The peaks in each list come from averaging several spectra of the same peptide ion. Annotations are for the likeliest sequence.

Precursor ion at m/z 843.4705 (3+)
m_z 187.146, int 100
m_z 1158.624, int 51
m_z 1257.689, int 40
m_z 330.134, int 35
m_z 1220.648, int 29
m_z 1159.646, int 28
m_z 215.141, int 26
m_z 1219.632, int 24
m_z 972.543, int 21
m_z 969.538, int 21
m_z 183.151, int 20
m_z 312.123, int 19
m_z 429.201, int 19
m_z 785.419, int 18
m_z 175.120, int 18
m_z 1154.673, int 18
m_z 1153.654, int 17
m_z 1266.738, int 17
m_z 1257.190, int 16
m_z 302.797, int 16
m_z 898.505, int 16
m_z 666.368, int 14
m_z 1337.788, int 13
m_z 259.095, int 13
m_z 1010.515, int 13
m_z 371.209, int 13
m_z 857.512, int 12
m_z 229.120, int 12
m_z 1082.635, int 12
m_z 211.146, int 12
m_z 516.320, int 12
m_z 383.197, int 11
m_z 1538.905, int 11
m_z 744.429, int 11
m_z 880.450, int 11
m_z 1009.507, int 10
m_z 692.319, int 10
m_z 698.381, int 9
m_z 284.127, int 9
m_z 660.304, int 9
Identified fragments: a2 = 187.146, b2 = 215.141, y3 = 371.209, y6 = 698.381, y7 = 785.419, y8 = 898.505, y9 = 969.538, y10 = 1082.635, y11 = 1153.654, y11 M+1 = 1154.673, y12 = 1266.738, y13 = 1337.788
ID: TLSGGESFLVSLALALALSDLVSHK
Confidence in the match: 0.90
Monoisotopic mass: 2527.3898 Da; Bond coverage: 10 of 24; Protein match: Nuclease SbcCD subunit C (sbcC, P13458); Organism: Escherichia coli

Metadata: Sample source (organism): Escherichia coli. Fragmentation technique: HCD.